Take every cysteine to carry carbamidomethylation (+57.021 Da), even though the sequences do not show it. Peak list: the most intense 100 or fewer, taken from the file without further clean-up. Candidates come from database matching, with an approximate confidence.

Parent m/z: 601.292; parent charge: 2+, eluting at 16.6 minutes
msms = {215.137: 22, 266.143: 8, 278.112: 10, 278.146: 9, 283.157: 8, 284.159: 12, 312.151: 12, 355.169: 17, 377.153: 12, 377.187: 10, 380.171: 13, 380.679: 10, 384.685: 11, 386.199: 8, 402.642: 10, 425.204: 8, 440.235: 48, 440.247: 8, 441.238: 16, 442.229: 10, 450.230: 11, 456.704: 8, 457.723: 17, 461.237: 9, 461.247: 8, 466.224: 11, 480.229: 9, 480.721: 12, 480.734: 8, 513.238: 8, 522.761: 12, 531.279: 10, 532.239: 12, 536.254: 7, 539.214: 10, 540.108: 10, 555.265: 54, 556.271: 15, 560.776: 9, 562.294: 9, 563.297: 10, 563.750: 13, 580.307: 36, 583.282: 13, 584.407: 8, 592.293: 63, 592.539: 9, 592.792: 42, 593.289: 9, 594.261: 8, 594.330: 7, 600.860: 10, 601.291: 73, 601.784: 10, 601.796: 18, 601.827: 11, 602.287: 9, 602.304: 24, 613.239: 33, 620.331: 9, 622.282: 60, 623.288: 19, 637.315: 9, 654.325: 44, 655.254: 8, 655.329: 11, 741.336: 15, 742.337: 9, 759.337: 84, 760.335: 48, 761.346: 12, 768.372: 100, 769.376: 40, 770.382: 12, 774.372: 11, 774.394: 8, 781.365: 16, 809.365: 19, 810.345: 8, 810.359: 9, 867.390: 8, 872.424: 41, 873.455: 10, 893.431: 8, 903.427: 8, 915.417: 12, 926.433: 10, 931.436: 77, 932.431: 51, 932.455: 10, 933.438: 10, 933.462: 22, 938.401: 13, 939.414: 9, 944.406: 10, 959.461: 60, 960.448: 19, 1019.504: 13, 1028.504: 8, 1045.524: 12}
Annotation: 215.137 a2, 312.151 b3-H2O, 380.171 y6++, 480.229 y8++, 480.734 y8++ isotope, 562.294 b5-H2O, 580.307 b5, 592.293 precursor-H2O++, 592.792 precursor-H2O++ isotope, 593.289 precursor-H2O++ 2nd isotope, 601.291 precursor++, 601.796 precursor++ isotope, 622.282 y5, 623.288 y5 isotope, 741.336 y6-H2O, 742.337 y6-H2O isotope, 759.337 y6, 760.335 y6 isotope, 809.365 b7-H2O, 872.424 y7, 938.401 b8-H2O, 959.461 y8
Best match: ELSIHSCEVK 90%
Modified residues: only the fixed ones; Theoretical neutral mass: 1200.5809 Da; Intensity explained: 36%; Cleavages seen: 4 of 9; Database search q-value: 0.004; Protein's organism: Homo sapiens

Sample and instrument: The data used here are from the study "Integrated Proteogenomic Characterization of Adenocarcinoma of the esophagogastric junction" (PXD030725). Organism of origin: Homo sapiens. Conditions of this sample: material: esophagogastric junction tissue. The proteins underwent trypsin digestion. These spectra were measured on autoflex.